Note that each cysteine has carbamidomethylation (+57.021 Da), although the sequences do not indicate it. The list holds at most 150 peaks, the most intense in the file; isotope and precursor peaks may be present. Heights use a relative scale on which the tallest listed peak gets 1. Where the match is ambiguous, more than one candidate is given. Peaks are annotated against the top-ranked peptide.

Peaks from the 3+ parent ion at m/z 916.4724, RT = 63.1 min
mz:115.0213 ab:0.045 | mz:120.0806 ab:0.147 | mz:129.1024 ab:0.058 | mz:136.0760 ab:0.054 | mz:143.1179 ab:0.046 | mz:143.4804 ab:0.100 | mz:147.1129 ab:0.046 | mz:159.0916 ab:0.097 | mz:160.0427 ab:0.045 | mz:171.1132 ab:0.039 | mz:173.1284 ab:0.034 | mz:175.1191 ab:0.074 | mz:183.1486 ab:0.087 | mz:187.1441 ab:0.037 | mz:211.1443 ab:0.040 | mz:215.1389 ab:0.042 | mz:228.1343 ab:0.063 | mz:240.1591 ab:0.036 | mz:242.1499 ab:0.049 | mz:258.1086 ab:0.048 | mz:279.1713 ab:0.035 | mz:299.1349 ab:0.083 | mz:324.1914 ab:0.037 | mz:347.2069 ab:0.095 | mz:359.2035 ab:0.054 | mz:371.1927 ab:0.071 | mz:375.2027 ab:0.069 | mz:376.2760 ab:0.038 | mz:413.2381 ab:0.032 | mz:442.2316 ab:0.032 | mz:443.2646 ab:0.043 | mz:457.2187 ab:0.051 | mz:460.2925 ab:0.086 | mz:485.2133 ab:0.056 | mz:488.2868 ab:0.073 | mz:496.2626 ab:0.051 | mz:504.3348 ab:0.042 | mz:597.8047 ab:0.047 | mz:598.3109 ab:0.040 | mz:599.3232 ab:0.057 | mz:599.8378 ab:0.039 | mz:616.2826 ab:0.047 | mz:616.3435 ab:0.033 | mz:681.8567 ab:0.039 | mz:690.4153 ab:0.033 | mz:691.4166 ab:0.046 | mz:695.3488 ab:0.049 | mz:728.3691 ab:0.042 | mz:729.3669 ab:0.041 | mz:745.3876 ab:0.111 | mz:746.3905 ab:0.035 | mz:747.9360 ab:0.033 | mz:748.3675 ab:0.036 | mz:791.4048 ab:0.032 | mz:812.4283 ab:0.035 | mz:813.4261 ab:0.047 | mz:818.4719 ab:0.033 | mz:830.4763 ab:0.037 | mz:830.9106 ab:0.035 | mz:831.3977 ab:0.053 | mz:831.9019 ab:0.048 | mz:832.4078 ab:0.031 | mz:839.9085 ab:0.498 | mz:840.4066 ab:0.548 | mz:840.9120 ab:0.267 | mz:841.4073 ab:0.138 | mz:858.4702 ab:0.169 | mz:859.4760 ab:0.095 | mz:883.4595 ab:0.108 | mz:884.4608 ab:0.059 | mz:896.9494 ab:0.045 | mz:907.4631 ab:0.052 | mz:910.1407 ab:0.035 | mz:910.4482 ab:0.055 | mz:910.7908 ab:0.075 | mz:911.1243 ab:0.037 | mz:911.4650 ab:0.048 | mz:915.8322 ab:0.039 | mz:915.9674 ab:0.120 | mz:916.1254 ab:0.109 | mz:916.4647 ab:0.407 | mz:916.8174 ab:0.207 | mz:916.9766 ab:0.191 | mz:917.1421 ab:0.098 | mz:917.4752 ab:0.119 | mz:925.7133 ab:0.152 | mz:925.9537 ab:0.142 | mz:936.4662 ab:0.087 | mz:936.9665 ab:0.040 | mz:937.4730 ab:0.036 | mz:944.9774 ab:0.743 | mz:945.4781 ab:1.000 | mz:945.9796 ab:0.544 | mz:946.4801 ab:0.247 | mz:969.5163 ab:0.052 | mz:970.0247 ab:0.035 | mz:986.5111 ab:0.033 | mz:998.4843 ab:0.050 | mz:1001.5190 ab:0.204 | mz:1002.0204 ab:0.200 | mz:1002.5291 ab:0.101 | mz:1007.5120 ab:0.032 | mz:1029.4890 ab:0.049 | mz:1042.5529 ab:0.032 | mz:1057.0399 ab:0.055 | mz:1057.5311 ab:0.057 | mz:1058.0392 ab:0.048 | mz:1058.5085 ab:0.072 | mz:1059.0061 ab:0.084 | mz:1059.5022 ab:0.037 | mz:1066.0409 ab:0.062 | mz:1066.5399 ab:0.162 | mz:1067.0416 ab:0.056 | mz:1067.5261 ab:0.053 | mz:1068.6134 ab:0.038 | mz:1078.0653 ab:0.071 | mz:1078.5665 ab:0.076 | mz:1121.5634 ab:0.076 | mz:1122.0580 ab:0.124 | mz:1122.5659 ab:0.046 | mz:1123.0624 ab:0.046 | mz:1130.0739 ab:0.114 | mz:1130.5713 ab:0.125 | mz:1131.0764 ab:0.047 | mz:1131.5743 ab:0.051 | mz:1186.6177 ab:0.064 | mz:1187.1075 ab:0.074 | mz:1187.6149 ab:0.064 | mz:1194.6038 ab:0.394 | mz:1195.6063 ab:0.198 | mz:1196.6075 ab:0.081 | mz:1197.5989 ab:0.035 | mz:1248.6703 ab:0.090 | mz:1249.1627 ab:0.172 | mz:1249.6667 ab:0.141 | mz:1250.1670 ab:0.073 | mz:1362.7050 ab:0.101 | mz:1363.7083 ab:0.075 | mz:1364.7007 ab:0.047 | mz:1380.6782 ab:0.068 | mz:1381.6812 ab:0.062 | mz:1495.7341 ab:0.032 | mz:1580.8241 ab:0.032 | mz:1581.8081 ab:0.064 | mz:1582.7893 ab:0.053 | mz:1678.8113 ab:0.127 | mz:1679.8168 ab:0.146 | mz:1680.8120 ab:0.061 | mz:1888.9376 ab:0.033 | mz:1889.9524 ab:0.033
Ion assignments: 175.1191: y1+ +R | 359.2035: y3+ +SP | 496.2626: y4+ +H | 1495.7341: y12+ | 748.3675: y12++ | 1679.8168: y14+ +PS | 896.9494: y15++ +I | 945.4781: y16++ +P | 1066.5399: y18++ +EI | 171.1132: b2+ +GL | 228.1343: b3+ +G | 375.2027: b4+ +F | 488.2868: b5+ +L | 616.3435: b6+ +Q | 745.3876: b7+ +E | 858.4702: b8+ +I | 1068.6134: b10+ +PI | 831.3977: y14-H2O++ | 936.4662: y16-H2O++ | 1121.5634: y19-H2O++ | 1122.0580: y19-NH3++ | 599.3232: b6-NH3+ | 728.3691: b7-NH3+ | 143.1179: a2+ | 347.2069: a4+ | 460.2925: a5+ | 830.4763: a8+ | 299.1349: int. PSN | 371.1927: int. LQE | 485.2133: int. PSNW | 695.3488: int. PIPSNW | 120.0806: imm(F) | 159.0916: imm(W) | 746.3905: b7+ isotope | 831.9019: y14-H2O++ isotope | 832.4078: y14-H2O++ 2nd isotope | 859.4760: b8+ isotope | 936.9665: y16-H2O++ isotope | 937.4730: y16-H2O++ 2nd isotope | 945.9796: y16++ isotope | 946.4801: y16++ 2nd isotope | 1067.0416: y18++ isotope | 1122.5659: y19-NH3++ isotope | 1123.0624: y19-NH3++ 2nd isotope | 1680.8120: y14+ isotope
First choice: GLGFLQEIPIPSNWPVDAM(+15.99)K(+42.01)HSPR [0.55]
Neutral mass: 2746.395 Da

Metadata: Source organism: Caenorhabditis elegans. Sample details: treatment: BS3 cross-linking; dose: 0.5 mM BS3; extract: in-gel trypsin digest of cross-linked bands. The sample was digested using trypsin. Spectra from Orbitrap Ascend.